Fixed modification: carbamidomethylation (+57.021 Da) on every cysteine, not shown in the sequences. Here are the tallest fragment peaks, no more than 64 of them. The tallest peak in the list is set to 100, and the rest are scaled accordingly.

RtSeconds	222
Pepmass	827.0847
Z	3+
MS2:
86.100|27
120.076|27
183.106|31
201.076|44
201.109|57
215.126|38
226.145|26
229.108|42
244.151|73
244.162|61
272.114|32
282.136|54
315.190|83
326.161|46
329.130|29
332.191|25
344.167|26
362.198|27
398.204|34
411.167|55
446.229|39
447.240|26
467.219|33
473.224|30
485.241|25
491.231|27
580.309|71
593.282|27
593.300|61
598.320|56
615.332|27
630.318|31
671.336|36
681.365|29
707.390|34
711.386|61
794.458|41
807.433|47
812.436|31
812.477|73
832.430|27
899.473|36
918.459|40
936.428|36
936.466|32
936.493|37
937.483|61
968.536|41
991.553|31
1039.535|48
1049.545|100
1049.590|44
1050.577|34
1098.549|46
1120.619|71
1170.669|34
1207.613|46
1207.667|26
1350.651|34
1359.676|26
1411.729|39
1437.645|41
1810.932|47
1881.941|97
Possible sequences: {"LFHSLLTSSATNSALETLFMAPK": 0.55, "LFHSLLTSSATSNALETLFMAPK": 0.45}
Precursor neutral mass: 2478.232 Da
Identified fragments, assuming the first: {"immonium F": 120.076, "y2": 244.162, "y3": 315.190, "int TLF": 362.198, "b3": 398.204, "y4": 446.229, "b4-H2O": 467.219, "b4": 485.241, "b5-H2O": 580.309, "y5": 593.300, "b5": 598.320, "b13-H2O++": 671.336, "b6": 711.386, "b7-H2O": 794.458, "y7": 807.433, "b7": 812.477, "b8": 899.473, "y8-H2O": 918.459, "y8": 936.493, "b9-H2O": 968.536, "b10-H2O": 1039.535, "y9": 1049.590, "y9 isotope": 1050.577, "y10": 1120.619, "y11": 1207.613, "b13": 1359.676, "y18": 1881.941}

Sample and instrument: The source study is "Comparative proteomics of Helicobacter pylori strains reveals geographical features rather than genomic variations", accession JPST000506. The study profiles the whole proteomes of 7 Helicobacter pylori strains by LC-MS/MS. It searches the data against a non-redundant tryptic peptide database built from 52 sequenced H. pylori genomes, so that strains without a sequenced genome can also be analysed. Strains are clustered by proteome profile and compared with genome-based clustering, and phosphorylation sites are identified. Conditions of this sample: organism: Helicobacter pylori. Peptides were generated by digestion with trypsin.